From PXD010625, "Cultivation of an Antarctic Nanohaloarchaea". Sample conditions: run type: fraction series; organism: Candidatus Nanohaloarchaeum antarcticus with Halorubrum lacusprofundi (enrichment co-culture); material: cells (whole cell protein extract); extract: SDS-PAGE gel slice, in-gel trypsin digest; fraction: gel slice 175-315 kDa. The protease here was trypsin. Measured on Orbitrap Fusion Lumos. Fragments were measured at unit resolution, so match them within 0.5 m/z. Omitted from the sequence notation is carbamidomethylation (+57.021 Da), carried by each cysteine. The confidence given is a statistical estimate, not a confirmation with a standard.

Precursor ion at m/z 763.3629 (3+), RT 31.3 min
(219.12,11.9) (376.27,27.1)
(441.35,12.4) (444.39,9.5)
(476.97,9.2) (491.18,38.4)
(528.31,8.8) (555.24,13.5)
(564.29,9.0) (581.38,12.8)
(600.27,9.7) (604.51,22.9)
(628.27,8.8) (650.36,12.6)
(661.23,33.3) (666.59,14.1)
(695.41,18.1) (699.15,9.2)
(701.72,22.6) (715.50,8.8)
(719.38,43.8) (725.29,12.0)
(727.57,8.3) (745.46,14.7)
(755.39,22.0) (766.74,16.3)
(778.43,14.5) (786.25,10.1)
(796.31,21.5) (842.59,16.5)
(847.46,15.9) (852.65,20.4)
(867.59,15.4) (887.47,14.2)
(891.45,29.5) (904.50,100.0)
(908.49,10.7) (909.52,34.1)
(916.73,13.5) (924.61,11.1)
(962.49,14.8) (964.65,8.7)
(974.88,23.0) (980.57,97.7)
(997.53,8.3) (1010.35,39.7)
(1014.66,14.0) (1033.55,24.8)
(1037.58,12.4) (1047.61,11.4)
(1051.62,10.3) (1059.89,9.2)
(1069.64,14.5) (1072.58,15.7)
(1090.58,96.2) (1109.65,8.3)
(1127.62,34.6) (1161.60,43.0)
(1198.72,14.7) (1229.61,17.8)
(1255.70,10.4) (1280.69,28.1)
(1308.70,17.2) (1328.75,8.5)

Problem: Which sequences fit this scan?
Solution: GASDNHITIAFAGEGQDIDTGAK
Assignment confidence: 99%

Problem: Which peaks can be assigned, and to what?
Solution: y4 (376.27), y5 (491.18), y6 (604.51), y7 (719.38), y8 (847.46), y9 (904.50), y10 (1033.55), y11 (1090.58), y12 (1161.60), y12++ (581.38), y13 (1308.70), b7 (695.41), b8 (796.31), b9 (909.52), b10 (980.57), b11 (1127.62), b12 (1198.72), b13 (1255.70), b13++ (628.27), y9-NH3 (887.47), b8-H2O (778.43), b9-H2O (891.45), b10-H2O (962.49), b11-H2O (1109.65), b6-H2O or b11++ (564.29)

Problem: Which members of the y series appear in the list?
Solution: y4, y5, y6, y7, y8, y9, y10, y11, y12 and y13.

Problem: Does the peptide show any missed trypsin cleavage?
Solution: It has none.

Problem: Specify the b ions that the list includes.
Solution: b7, b8, b9, b10, b11, b12 and b13.

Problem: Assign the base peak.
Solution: m/z 904.50 = y9; the last 9 residues (GQDIDTGAK), charge 1+.